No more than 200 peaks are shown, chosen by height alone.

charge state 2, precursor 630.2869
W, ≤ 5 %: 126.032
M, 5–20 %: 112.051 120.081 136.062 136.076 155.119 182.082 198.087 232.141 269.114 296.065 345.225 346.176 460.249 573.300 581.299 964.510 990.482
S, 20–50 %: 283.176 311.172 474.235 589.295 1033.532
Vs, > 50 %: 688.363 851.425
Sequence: AGS[Phospho]LYVEDIGR 99%
Molecular formula: C51H83N14O21P | Calculated mass: 1258.5595 Da | Mass error: -0.2 ppm | Explained intensity: 79% | Backbone bonds with an ion: 7 of 10 | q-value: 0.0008
Labelled peaks:
mz,ion
851.43,y7
688.36,y6
589.30,y5
1033.53,y9-H3PO4
311.17,b4-H3PO4
474.24,b5-H3PO4
345.23,y3
460.25,y4
581.30,p-H3PO4++
198.09,b3-H3PO4
232.14,y2
573.30,b6-H3PO4
296.07,b3
136.08,immonium Y
964.51,y8

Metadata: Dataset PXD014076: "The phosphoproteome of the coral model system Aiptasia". The sample under study is from Exaiptasia diaphana. Cleavage enzyme: trypsin. Where isotope peaks gave a fragment's charge, it was converted to its singly charged m/z.